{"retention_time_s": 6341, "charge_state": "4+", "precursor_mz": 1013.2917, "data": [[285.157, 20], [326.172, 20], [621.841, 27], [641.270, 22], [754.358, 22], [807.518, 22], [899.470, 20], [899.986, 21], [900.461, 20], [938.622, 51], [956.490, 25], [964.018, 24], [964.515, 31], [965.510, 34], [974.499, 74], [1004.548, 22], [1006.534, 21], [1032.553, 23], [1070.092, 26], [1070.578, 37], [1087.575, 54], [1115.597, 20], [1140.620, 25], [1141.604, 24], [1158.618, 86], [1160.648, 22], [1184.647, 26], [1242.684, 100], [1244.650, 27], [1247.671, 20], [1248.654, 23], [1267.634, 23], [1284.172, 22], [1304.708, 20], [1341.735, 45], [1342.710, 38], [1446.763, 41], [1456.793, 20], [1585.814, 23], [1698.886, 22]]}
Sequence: KTVTAWDTAIAPLDGEELIVEVLEDVPLTMHNFVRK [very likely]
Modifications: none | Calculated monoisotopic mass: 4049.1184 Da | Share of listed intensity explained: 61% | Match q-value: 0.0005 | Species: Mus musculus | Order not shown by the fragments: K1-A9, P12-D14, G15-L18, I19-V20, P27-L28, T29-K36
Marked peaks:
internal-PLD	326.172
y(10)++	621.841
y(15)++	899.470
b(18)++	956.490
y(16)++	964.018
y(16)++ isotope	964.515
b(9)	974.499
y(17)-H2O++	1004.548
y(8)	1032.553
y(18)++	1070.092
b(10)	1087.575
b(11)-H2O	1140.620
b(11)-NH3	1141.604
b(11)	1158.618
y(10)	1242.684
y(22)++	1284.172
y(11)	1341.735
y(25)++	1446.763
y(12)	1456.793
y(13)	1585.814
y(14)	1698.886

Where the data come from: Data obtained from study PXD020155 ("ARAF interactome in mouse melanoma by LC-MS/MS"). organism=Mus musculus. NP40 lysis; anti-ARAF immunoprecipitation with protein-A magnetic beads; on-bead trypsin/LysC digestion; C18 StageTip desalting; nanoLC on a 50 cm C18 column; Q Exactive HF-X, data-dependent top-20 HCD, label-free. The proteins underwent trypsin digestion. Acquired on Q Exactive HF-X with HCD.